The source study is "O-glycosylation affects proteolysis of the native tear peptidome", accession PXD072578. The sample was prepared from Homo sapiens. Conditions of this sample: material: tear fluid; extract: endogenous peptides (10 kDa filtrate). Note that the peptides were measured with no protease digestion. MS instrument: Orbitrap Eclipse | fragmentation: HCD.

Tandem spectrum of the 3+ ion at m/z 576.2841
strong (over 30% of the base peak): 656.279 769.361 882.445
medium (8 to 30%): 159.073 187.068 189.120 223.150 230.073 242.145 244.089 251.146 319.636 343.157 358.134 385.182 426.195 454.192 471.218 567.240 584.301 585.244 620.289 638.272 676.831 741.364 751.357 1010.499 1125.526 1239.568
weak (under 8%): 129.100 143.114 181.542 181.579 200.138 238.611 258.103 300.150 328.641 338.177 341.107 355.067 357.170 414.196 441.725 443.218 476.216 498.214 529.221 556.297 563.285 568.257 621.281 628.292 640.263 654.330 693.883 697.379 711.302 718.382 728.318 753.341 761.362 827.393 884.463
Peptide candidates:
- HLSC(cam)SALLQDNIADAV, almost certain
Modified residues: carbamidomethylation on C4 | Calculated monoisotopic mass: 1725.8356 Da | Backbone bonds with an ion: 12 of 15 | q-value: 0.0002 | Protein: Lysozyme C (LYZ, P61626) | Organism: Homo sapiens | Measured neutral mass: 1725.830 Da
Peaks accounted for: 769.361 [b7] | 656.279 [b6] | 882.445 [b8] | 1239.568 [b11] | 676.831 [b12++] | 189.120 [y2] | 251.146 [b2] | 638.272 [b6-H2O] | 1010.499 [b9] | 187.068 [AD internal] | 567.240 [b5-H2O] | 741.364 [a7] | 471.218 [LQDN internal] | 585.244 [b5] | 620.289 [b11++] | 230.073 [DN internal] | 244.089 [QD internal] | 1125.526 [b10] | 358.134 [QDN internal] | 319.636 [b6-H2O++] | 584.301 [y6-H2O] | 385.182 [b7++] | 223.150 [a2] | 159.073 [SA internal] | 343.157 [DNI internal] | 751.357 [b7-H2O] | 357.170 [y4-H2O] | 328.641 [b6++] | 441.725 [b8++] | 414.196 [DNIA internal] | 498.214 [b4] | 338.177 [b3] | 827.393 [y8-H2O]